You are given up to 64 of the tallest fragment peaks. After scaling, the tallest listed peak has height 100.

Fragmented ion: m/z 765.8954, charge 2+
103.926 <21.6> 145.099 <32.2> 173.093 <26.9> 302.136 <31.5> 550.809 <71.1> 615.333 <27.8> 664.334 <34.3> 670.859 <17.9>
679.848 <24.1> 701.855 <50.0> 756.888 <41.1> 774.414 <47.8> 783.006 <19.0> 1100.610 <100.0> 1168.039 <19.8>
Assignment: TAEEPTKGELRDGK
How sure: fairly confident
PTMs: none
Theoretical neutral mass: 1529.7686 Da
Error: +5.0 ppm
Intensity explained: 77%
Backbone bonds with an ion: 5 of 13
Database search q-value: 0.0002
Neutral mass: 1529.776 Da
Assignments: [(1100.610, "y10+"), (550.809, "y10++"), (774.414, "y7+"), (756.888, "prec-H2O++"), (664.334, "b12++"), (145.099, "a2+"), (302.136, "b3+"), (615.333, "y11++"), (173.093, "b2+"), (679.848, "y12++")]

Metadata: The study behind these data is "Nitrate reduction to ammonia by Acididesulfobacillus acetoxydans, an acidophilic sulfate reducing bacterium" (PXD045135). Taxon: Acididesulfobacillus acetoxydans. Experimental condition: strain: DSM 29876; material: cells; medium: anoxic basal medium with glycerol and yeast extract; time: mid-exponential phase; treatment: sulfate as electron acceptor (20 mM sulfate). Cleaved with trypsin. Acquisition: HCD on Orbitrap Exploris 480.